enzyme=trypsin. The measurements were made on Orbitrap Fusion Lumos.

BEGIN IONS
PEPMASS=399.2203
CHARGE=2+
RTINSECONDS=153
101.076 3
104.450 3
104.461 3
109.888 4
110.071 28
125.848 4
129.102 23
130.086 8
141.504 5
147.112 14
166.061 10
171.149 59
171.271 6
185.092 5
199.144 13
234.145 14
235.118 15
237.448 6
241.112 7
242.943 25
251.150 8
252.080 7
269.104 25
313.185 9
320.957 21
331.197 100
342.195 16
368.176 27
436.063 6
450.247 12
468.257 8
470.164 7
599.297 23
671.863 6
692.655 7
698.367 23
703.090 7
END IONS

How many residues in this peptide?
Residue count: 7.

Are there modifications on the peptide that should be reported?
No.

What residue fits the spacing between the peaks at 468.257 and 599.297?
The spacing of 131.040 matches methionine (M), whose residue mass is 131.040.

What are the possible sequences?
VVMHPSK (very high)

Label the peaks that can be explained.
y3 (331.197), a2 (171.149), H immonium (110.071), int(VMH) (368.176), y6 (698.367), y5 (599.297), y1-H2O (129.102), int(HP) (235.118), y2 (234.145), y1 (147.112), b2 (199.144), y4-H2O (450.247), y3-H2O (313.185), y1-NH3 (130.086), y4 (468.257), int(PS) (185.092)